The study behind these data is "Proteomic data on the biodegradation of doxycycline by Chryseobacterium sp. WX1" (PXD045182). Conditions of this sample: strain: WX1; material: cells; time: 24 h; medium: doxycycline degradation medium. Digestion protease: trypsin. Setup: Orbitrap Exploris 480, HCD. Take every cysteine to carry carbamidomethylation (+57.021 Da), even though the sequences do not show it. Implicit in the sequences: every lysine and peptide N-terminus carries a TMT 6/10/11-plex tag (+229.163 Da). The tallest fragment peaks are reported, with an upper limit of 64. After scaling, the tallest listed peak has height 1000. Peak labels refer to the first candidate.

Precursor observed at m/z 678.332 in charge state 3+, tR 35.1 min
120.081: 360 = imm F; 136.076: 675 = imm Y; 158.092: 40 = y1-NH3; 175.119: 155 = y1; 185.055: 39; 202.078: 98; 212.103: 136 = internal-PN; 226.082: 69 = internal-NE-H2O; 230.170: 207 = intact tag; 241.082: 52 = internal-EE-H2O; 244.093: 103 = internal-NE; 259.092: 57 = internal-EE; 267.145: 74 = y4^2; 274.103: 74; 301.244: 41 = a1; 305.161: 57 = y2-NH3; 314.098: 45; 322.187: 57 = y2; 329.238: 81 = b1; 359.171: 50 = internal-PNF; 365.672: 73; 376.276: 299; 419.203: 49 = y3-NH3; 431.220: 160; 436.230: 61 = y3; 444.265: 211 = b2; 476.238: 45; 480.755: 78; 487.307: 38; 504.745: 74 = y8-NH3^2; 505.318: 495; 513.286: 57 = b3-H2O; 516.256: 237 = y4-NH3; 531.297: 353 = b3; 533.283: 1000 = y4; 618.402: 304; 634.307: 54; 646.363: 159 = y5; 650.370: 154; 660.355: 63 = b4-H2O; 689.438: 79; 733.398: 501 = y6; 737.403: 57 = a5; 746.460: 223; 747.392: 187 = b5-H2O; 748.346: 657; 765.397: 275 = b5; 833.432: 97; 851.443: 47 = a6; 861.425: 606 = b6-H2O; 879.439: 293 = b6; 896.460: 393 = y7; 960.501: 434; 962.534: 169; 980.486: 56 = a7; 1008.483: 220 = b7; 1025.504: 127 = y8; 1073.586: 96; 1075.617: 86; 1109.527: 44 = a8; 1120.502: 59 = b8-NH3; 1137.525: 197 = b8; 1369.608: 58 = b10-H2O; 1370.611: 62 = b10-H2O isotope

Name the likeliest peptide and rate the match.
- VDSFSNEEYSIPNFR (prob. 99%)

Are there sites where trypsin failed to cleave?
No.

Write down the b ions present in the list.
b1, b2, b3, b5, b6, b7 and b8.

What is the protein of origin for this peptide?
Alpha/beta hydrolase (EU348_03955, A0A411DJ82, Chryseobacterium indologenes), residues 19 to 33.